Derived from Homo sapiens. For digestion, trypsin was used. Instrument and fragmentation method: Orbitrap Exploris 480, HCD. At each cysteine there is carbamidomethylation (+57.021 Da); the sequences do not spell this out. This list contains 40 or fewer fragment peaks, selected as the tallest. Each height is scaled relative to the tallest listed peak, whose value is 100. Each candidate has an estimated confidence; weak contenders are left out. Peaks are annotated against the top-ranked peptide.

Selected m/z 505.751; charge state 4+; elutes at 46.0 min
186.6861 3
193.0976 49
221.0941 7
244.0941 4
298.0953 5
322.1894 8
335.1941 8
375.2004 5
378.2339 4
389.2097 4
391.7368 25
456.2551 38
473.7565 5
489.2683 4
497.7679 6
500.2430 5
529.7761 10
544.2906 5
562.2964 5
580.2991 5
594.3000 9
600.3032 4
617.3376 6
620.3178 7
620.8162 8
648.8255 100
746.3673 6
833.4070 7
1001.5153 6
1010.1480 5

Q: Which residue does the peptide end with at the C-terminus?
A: Lysine [K].

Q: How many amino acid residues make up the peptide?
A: It contains 17 residues.

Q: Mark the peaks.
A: 489.2683: y4; 617.3376: y5; 746.3673: y6; 833.4070: y7; 335.1941: b6++; 391.7368: b7++; 456.2551: b8++; 529.7761: b9++; 594.3000: b10++; 600.3032: y5-NH3; 244.0941: internal-GDA

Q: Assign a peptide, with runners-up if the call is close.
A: RRGDALIEM[Oxidation]ESEQDVQK, 99%

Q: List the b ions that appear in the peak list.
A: b6, b7, b8, b9 and b10.

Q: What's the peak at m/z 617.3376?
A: The peak at m/z 617.3376 comes from y5, that is, the last 5 residues (QDVQK), charge 1+.

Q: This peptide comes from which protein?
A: G-rich sequence factor 1 (GRSF1, Q12849), residues 192 to 208.

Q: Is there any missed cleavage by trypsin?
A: The sequence shows 2: after R1 and R2.